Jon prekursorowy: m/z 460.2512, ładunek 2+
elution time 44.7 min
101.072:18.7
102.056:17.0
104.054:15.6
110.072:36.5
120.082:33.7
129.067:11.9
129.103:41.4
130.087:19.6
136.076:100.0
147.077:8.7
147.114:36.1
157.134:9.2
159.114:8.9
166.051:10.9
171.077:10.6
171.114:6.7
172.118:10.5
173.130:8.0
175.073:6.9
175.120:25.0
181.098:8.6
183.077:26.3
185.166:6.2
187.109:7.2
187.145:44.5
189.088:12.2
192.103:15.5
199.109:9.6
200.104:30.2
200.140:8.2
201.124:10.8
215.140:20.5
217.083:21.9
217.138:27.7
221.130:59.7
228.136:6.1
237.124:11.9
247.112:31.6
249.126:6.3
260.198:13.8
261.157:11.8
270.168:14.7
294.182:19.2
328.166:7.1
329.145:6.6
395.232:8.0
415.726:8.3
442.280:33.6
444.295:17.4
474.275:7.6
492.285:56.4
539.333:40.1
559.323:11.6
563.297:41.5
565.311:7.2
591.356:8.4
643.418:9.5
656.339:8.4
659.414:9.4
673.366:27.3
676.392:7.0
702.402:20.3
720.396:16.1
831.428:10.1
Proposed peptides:
1) AQEVPTFK	0.99
Formula: C42H66N10O13; Calculated mass: 918.4811 Da; Precursor mass error: +7.3 ppm; Matched intensity: 30%; From protein: GTP-binding nuclear protein (GSP1, Q59P43); Residues: 2-9; Taxon: Candida albicans; Residues whose order the peaks leave open: A1-Q2
Fragment matches:
101.072:18.7 (imm Q)
102.056:17.0 (imm E)
104.054:15.6 (n/a)
110.072:36.5 (n/a)
120.082:33.7 (imm F)
129.067:11.9 (n/a)
129.103:41.4 (y(1)-H2O)
130.087:19.6 (y(1)-NH3)
136.076:100.0 (n/a)
147.077:8.7 (n/a)
147.114:36.1 (y(1))
157.134:9.2 (n/a)
159.114:8.9 (n/a)
166.051:10.9 (n/a)
171.077:10.6 (n/a)
171.114:6.7 (n/a)
172.118:10.5 (n/a)
173.130:8.0 (n/a)
175.073:6.9 (n/a)
175.120:25.0 (n/a)
181.098:8.6 (n/a)
183.077:26.3 (b(2)-NH3)
185.166:6.2 (n/a)
187.109:7.2 (n/a)
187.145:44.5 (n/a)
189.088:12.2 (n/a)
192.103:15.5 (n/a)
199.109:9.6 (n/a)
200.104:30.2 (b(2))
200.140:8.2 (n/a)
201.124:10.8 (n/a)
215.140:20.5 (n/a)
217.083:21.9 (n/a)
217.138:27.7 (n/a)
221.130:59.7 (n/a)
228.136:6.1 (n/a)
237.124:11.9 (n/a)
247.112:31.6 (n/a)
249.126:6.3 (n/a)
260.198:13.8 (n/a)
261.157:11.8 (n/a)
270.168:14.7 (n/a)
294.182:19.2 (y(2))
328.166:7.1 (n/a)
329.145:6.6 (b(3))
395.232:8.0 (y(3))
415.726:8.3 (y(7)-H2O^2+)
442.280:33.6 (n/a)
444.295:17.4 (n/a)
474.275:7.6 (y(4)-H2O)
492.285:56.4 (y(4))
539.333:40.1 (n/a)
559.323:11.6 (n/a)
563.297:41.5 (n/a)
565.311:7.2 (n/a)
591.356:8.4 (y(5))
643.418:9.5 (n/a)
656.339:8.4 (n/a)
659.414:9.4 (n/a)
673.366:27.3 (n/a)
676.392:7.0 (n/a)
702.402:20.3 (n/a)
720.396:16.1 (y(6))
831.428:10.1 (y(7)-NH3)

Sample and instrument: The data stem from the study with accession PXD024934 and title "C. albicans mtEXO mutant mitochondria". This one is from Candida albicans. Sample conditions: material: isolated mitochondria; extract: FASP trypsin digest. The proteins were cleaved with trypsin. Mass spectrometer: LTQ Orbitrap Elite. Fragmentation method: HCD.